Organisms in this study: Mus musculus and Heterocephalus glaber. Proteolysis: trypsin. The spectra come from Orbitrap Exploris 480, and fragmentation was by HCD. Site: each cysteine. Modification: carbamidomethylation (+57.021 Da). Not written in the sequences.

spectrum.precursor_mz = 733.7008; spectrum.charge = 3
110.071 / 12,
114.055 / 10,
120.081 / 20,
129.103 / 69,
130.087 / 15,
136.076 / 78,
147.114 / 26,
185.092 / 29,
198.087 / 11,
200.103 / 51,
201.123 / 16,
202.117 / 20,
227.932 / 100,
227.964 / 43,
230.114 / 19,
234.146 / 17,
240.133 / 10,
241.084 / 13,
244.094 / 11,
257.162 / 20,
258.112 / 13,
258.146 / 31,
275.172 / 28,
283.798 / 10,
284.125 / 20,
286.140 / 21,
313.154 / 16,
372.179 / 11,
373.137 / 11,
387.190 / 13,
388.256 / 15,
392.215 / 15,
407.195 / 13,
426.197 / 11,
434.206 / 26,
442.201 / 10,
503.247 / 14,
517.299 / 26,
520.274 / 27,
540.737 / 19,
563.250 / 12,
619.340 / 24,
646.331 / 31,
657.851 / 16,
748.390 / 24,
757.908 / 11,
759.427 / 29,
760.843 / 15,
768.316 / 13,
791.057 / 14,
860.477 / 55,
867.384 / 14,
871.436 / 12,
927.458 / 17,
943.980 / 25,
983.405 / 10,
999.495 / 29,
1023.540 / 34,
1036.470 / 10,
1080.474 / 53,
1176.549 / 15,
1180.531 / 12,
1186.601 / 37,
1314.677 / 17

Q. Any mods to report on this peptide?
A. Yes, it carries acetylation on the N-terminus.

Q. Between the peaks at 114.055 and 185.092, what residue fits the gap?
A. A gap of 71.037 fits alanine (A), residue mass 71.037.

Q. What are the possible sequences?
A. {"[+42.0106]-AAQEDQTVKYYTLEEIQK": "99%"}

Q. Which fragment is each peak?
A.
- 114.055: b1
- 129.103: y1-18
- 130.087: y1-17
- 136.076: imm. Y
- 147.114: y1
- 185.092: b2
- 200.103: int(AQ)
- 201.123: int(TV)
- 202.117: int(QT-28)
- 230.114: int(QT)
- 244.094: int(DQ)
- 257.162: y2-18
- 258.146: y2-17
- 275.172: y2
- 313.154: b3
- 372.179: int(LEE)
- 373.137: int(QED)
- 388.256: y3
- 442.201: b4
- 517.299: y4
- 657.851: y10(2+)
- 757.908: y12(2+)
- 759.427: y6
- 768.316: b7-18
- 860.477: y7
- 867.384: b8-18
- 943.980: y15(2+)
- 999.495: y16-17(2+)
- 1023.540: y8
- 1176.549: b10
- 1186.601: y9

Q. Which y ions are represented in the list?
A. y1, y2, y3, y4, y6, y7, y8, y9, y10, y12 and y15.

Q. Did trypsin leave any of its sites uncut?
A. missed=1; after K9.